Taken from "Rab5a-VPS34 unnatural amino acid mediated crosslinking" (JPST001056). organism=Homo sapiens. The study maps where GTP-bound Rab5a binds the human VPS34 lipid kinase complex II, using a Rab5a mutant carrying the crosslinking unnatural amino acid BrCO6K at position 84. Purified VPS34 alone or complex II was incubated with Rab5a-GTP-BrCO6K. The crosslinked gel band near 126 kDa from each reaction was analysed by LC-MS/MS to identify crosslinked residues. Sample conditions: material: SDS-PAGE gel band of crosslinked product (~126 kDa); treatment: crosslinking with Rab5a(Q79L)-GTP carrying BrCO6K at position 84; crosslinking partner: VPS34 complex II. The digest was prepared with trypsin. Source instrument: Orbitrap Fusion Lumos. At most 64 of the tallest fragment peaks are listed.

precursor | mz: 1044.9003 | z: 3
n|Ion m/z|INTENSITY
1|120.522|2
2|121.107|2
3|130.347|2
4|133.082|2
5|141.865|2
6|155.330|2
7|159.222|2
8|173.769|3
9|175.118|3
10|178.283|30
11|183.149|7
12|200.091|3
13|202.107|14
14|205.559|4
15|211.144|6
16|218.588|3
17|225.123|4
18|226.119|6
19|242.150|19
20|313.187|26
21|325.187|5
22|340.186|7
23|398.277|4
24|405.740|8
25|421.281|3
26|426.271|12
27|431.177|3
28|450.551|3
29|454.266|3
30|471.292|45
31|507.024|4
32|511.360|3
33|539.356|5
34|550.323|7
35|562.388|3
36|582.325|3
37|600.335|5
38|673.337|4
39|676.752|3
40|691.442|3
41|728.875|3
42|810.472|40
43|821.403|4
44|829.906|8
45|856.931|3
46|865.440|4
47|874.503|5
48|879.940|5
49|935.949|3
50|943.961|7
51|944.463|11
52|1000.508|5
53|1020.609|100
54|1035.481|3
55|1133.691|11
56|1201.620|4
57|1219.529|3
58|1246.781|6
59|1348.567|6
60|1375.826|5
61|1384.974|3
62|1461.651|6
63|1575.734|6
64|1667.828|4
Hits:
1. LQALLGDNEKM[Oxidation]NLSDVELIPLPLEPQVK - high
Modifications: oxidation on M11 | Molecular formula: C139H234N34O45S | Bonds covered: 13 of 27 | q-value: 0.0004 | Protein: Phosphatidylinositol 3-kinase catalytic subunit type 3 (PIK3C3, Q8NEB9) | Location: 573-600 | Measured neutral mass: 3131.679 Da
Fragment matches: 471.292 -> y4; 600.335 -> y5; 810.472 -> y7; 405.740 -> y7++; 1020.609 -> y9; 1133.691 -> y10; 1246.781 -> y11; 1375.826 -> y12; 242.150 -> b2; 313.187 -> b3; 426.271 -> b4; 539.356 -> b5; 728.875 -> b13++; 829.906 -> b15++; 943.961 -> b17++; 1000.508 -> b18++; 454.266 -> y4-NH3; 582.325 -> y5-H2O; 225.123 -> b2-NH3; 398.277 -> a4; 511.360 -> a5; 183.149 -> int(IP-CO); 211.144 -> int(IP); 226.119 -> int(PQ); 325.187 -> int(PQV); 340.186 -> int(PLE); 421.281 -> int(IPLP); 431.177 -> int(SDVE); 550.323 -> int(PLPLE); 944.463 -> b17++ iso1